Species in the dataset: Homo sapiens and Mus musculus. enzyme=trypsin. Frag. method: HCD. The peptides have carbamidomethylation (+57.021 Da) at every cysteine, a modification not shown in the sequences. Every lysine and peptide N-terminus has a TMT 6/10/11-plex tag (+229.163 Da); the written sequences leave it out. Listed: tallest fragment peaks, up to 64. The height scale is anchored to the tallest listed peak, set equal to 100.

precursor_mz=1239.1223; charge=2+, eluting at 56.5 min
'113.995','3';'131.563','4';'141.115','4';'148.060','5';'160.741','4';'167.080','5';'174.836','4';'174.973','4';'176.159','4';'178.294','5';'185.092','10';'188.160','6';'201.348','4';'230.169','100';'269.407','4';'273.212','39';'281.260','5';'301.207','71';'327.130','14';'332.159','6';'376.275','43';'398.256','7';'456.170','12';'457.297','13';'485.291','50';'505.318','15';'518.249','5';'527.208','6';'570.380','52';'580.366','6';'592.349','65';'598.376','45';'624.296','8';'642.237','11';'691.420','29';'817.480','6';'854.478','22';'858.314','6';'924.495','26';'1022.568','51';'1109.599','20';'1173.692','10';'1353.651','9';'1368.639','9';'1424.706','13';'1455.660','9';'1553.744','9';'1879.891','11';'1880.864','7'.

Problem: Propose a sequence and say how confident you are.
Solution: APSLPNDEADESPAYVSEK (prob. 99%)

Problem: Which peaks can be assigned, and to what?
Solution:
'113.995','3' [?];'131.563','4' [?];'141.115','4' [?];'148.060','5' [?];'160.741','4' [?];'167.080','5' [int(PS-H2O)];'174.836','4' [?];'174.973','4' [?];'176.159','4' [?];'178.294','5' [?];'185.092','10' [int(PS)];'188.160','6' [?];'201.348','4' [?];'230.169','100' [whole tag];'269.407','4' [?];'273.212','39' [a1];'281.260','5' [?];'301.207','71' [b1];'327.130','14' [int(PND)];'332.159','6' [int(PAY)];'376.275','43' [y1];'398.256','7' [b2];'456.170','12' [int(PNDE)];'457.297','13' [a3];'485.291','50' [b3];'505.318','15' [y2];'518.249','5' [?];'527.208','6' [int(PNDEA)];'570.380','52' [a4];'580.366','6' [b4-H2O];'592.349','65' [y3];'598.376','45' [b4];'624.296','8' [int(PSLPND)];'642.237','11' [int(PNDEAD)];'691.420','29' [y4];'817.480','6' [?];'854.478','22' [y5];'858.314','6' [?];'924.495','26' [b7];'1022.568','51' [y7];'1109.599','20' [y8];'1173.692','10' [?];'1353.651','9' [y10];'1368.639','9' [b11];'1424.706','13' [y11];'1455.660','9' [b12];'1553.744','9' [y12];'1879.891','11' [y15];'1880.864','7' [?].

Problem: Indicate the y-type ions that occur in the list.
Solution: y1, y2, y3, y4, y5, y7, y8, y10, y11, y12 and y15.

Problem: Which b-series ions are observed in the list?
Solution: b1, b2, b3, b4, b7, b11 and b12.